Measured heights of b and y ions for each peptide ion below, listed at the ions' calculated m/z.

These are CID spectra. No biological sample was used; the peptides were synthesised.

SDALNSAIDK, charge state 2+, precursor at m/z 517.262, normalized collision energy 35
    147.113=1 y1
    203.066=21 b2
    262.140=21 y2
    274.103=38 b3
    324.172=1 y6^2
    375.224=11 y3
    380.714=1 y7^2
    387.187=26 b4
    416.232=12 y8^2
    446.261=11 y4
    473.746=2 y9^2
    501.230=12 b5
    533.293=26 y5
    588.262=3 b6
    647.336=100 y6
    659.299=3 b7
    760.420=40 y7
    772.384=12 b8
    831.457=58 y8
    887.411=7 b9
    946.484=1 y9

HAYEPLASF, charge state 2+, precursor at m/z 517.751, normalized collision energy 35
    166.086=35 y1
    209.103=1 b2
    251.108=2 b4^2
    253.118=31 y2
    299.635=13 b5^2
    324.155=7 y3
    356.177=5 b6^2
    391.695=11 b7^2
    435.211=100 b8^2
    437.239=1 y4
    501.209=18 b4
    534.292=6 y5
    598.262=1 b5
    711.346=11 b6
    782.383=50 b7
    826.398=1 y7
    869.415=42 b8
    897.435=4 y8

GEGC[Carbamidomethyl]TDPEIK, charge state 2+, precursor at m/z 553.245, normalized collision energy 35
    187.071=20 b2
    244.093=7 b3
    260.197=17 y2
    301.163=1 y5^2
    389.239=2 y3
    404.123=25 b4
    431.702=13 y7^2
    460.213=71 y8^2
    486.292=100 y4
    505.171=9 b5
    524.734=5 y9^2
    601.319=36 y5
    620.198=48 b6
    702.367=90 y6
    717.251=1 b7
    846.293=19 b8
    862.398=12 y7
    919.419=87 y8
    959.378=41 b9

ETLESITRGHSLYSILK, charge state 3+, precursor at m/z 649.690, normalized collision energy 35
    187.144=1 y3^2
    231.098=1 b2
    260.197=1 y2
    312.192=1 y5^2
    344.182=1 b3
    373.281=1 y3
    412.250=1 y7^2
    460.313=2 y4
    465.748=1 b8^2
    473.224=1 b4
    480.779=2 y8^2
    494.259=1 b9^2
    509.290=2 y9^2
    560.256=2 b5
    562.788=7 b10^2
    587.341=6 y10^2
    623.376=9 y5
    637.864=100 y11^2
    662.846=1 b12^2
    673.340=1 b6
    694.406=16 y12^2
    736.460=7 y6
    737.922=50 y13^2
    744.378=2 b13^2
    774.388=1 b7
    787.894=2 b14^2
    802.444=34 y14^2
    823.492=19 y7
    844.436=4 b15^2
    858.986=30 y15^2
    900.978=4 b16^2
    909.510=5 y16^2
    930.489=1 b8
    960.551=1 y8
    987.511=1 b9
    1017.573=2 y9
    1124.569=1 b10
    1173.674=1 y10
    1211.601=1 b11
    1387.806=1 y12

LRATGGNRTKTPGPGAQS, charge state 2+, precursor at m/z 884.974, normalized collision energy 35
    270.192=3 b2
    341.230=1 b3
    362.167=1 y4
    442.277=3 b4
    459.220=19 y5
    464.260=1 b9^2
    499.299=1 b5
    516.241=7 y6
    528.307=3 b10^2
    550.296=1 y11^2
    556.320=3 b6
    578.831=1 b11^2
    607.318=1 y12^2
    613.294=67 y7
    627.357=3 b12^2
    655.868=11 b13^2
    664.339=1 y14^2
    670.363=11 b7
    704.394=1 b14^2
    714.342=19 y8
    732.905=5 b15^2
    750.382=4 y16^2
    768.424=13 b16^2
    826.464=13 b8
    828.432=9 y17^2
    832.453=100 b17^2
    842.437=10 y9
    927.512=4 b9
    943.484=7 y10
    1055.607=13 b10
    1099.585=7 y11
    1156.655=2 b11
    1213.628=2 y12
    1253.707=1 b12
    1270.650=1 y13
    1310.729=2 b13
    1327.671=6 y14
    1407.781=1 b14
    1428.719=5 y15
    1464.803=1 b15
    1499.756=18 y16

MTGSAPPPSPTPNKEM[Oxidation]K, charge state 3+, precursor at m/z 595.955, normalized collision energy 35
    212.099=1 y3^2
    233.095=8 b2
    276.147=1 y4^2
    290.117=1 b3
    294.148=1 y2
    333.168=1 y5^2
    377.149=3 b4
    381.694=1 y6^2
    423.191=1 y3
    432.218=1 y7^2
    448.186=14 b5
    480.745=2 y8^2
    524.261=1 y9^2
    545.239=1 b6
    551.286=1 y4
    572.787=1 y10^2
    621.313=3 y11^2
    642.292=1 b7
    665.329=1 y5
    669.840=79 y12^2
    682.337=1 b14^2
    705.358=19 y13^2
    739.344=1 b8
    746.859=1 b15^2
    748.874=4 y14^2
    762.381=1 y6
    777.385=100 y15^2
    820.376=1 b16^2
    826.376=1 b9
    827.909=26 y16^2
    863.429=1 y7
    923.429=1 b10
    960.482=1 y8
    1047.514=1 y9
    1144.567=1 y10
    1241.620=1 y11

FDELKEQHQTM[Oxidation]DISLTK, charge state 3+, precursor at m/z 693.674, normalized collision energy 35
    248.160=3 y2
    263.103=8 b2
    281.184=1 y5^2
    317.166=3 b5^2
    361.245=1 y3
    381.687=1 b6^2
    392.145=5 b3
    412.215=2 y7^2
    448.277=6 y4
    505.229=6 b4
    514.246=7 b8^2
    561.361=13 y5
    578.275=100 b9^2
    595.298=8 y10^2
    633.324=4 b5
    659.327=10 y11^2
    676.388=57 y6
    702.317=4 b11^2
    723.848=2 y12^2
    759.830=7 b12^2
    762.367=8 b6
    787.896=9 y13^2
    816.372=6 b13^2
    823.423=6 y7
    844.438=11 y14^2
    859.888=4 b14^2
    890.425=4 b7
    908.959=14 y15^2
    916.430=7 b15^2
    924.471=16 y8
    966.473=3 y16^2
    966.954=7 b16^2
    1027.484=11 b8
    1052.529=5 y9
    1155.543=11 b9
    1189.588=1 y10
    1256.591=1 b10

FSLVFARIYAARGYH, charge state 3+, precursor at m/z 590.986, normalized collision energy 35
    235.108=9 b2
    302.154=1 y5^2
    319.140=1 y2
    337.672=4 y6^2
    348.192=5 b3
    376.162=3 y3
    411.237=5 b7^2
    419.204=9 y7^2
    447.260=4 b4
    475.746=8 y8^2
    532.263=5 y4
    553.796=18 y9^2
    584.829=21 b10^2
    594.329=2 b5
    603.300=5 y5
    620.348=1 b11^2
    662.849=94 y11^2
    665.366=8 b6
    674.337=15 y6
    698.398=8 b12^2
    712.383=81 y12^2
    726.909=5 b13^2
    768.925=100 y13^2
    808.441=48 b14^2
    812.441=46 y14^2
    821.467=20 b7
    837.400=10 y7
    934.551=4 b8
    950.484=4 y8
    1097.614=1 b9

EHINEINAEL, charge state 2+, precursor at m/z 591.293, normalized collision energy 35
    261.145=7 y2
    267.109=1 b2
    312.143=1 b5^2
    332.182=5 y3
    368.685=1 b6^2
    380.193=2 b3
    425.706=3 b7^2
    446.225=13 y4
    461.225=22 b8^2
    494.236=4 b4
    525.746=100 b9^2
    559.309=8 y5
    623.278=9 b5
    688.351=2 y6
    736.362=33 b6
    802.394=1 y7
    850.405=20 b7
    915.478=1 y8
    921.442=32 b8
    1050.485=19 b9
    1052.537=1 y9

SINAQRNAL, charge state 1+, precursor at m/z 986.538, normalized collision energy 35
    315.166=10 b3
    386.203=13 b4
    473.283=11 y4
    514.262=14 b5
    601.342=9 y5
    670.363=100 b6
    672.379=31 y6
    784.406=59 b7
    786.422=17 y7
    855.443=37 b8
    899.506=9 y8

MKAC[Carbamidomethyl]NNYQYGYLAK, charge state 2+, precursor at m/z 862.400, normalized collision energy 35
    260.143=12 b2
    331.180=29 b3
    331.234=29 y3
    441.683=1 b7^2
    491.210=8 b4
    494.297=17 y4
    503.256=5 y8^2
    505.713=1 b8^2
    551.319=39 y5
    560.277=5 y9^2
    587.244=5 b9^2
    605.253=9 b5
    617.299=7 y10^2
    697.287=9 b11^2
    697.314=9 y11^2
    714.382=71 y6
    719.296=16 b6
    732.832=8 y12^2
    753.829=12 b12^2
    789.347=17 b13^2
    796.880=45 y13^2
    842.441=34 y7
    882.360=15 b7
    1005.504=53 y8
    1010.418=35 b8
    1119.547=35 y9
    1173.482=18 b9
    1230.503=9 b10
    1233.590=35 y10
    1393.566=75 b11
    1393.620=75 y11
    1464.658=100 y12
    1506.650=38 b12
    1577.688=24 b13

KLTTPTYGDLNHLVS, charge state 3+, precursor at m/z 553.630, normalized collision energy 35
    205.118=1 y2
    228.134=1 y4^2
    242.186=1 b2
    271.171=1 b5^2
    285.156=1 y5^2
    318.202=1 y3
    341.698=1 y6^2
    343.234=1 b3
    399.211=1 y7^2
    403.226=1 b7^2
    427.722=1 y8^2
    431.737=1 b8^2
    444.282=1 b4
    455.261=1 y4
    489.251=1 b9^2
    509.254=9 y9^2
    541.334=1 b5
    545.793=1 b10^2
    559.777=1 y10^2
    569.304=1 y5
    602.814=1 b11^2
    608.304=1 y11^2
    642.382=1 b6
    671.344=5 b12^2
    682.388=1 y6
    709.352=1 y13^2
    727.886=26 b13^2
    765.894=1 y14^2
    777.420=100 b14^2
    797.415=1 y7
    805.445=1 b7
    854.437=1 y8
    862.467=1 b8
    977.494=1 b9
    1017.500=1 y9
    1090.578=1 b10
    1204.621=1 b11
    1215.600=1 y11